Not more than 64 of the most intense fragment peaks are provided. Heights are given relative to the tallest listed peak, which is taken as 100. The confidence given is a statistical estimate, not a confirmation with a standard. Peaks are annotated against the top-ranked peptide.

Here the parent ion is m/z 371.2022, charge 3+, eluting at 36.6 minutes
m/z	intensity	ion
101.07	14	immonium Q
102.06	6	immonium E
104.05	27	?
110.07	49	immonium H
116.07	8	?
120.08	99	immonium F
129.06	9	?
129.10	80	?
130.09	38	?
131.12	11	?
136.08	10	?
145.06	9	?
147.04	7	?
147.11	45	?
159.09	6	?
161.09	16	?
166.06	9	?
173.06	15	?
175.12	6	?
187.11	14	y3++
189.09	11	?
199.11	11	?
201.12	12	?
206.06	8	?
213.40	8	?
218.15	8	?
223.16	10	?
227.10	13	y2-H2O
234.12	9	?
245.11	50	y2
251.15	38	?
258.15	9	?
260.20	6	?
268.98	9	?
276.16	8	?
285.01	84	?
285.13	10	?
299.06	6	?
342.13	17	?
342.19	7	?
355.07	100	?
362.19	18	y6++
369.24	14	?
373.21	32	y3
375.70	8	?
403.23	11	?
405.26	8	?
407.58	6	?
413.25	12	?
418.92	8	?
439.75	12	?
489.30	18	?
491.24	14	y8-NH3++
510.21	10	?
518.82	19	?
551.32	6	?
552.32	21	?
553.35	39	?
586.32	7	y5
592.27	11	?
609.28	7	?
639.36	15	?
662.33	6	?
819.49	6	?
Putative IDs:
* IQFHNVKPE	likely
* LQFHNVKPE	long shot
The sequence fits with Ile and with Leu.
Measured neutral mass: 1110.585 Da

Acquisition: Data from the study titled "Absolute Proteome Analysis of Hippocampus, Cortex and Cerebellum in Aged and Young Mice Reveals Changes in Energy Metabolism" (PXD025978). Sample: Mus musculus. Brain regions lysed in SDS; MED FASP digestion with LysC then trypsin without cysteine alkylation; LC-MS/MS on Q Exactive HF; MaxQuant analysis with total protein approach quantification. Experimental condition: strain: C57BL/10J; extract: SDS lysate, MED FASP LysC and trypsin digest. The enzyme used for digestion was trypsin. Spectra were recorded on Q Exactive HF using HCD fragmentation.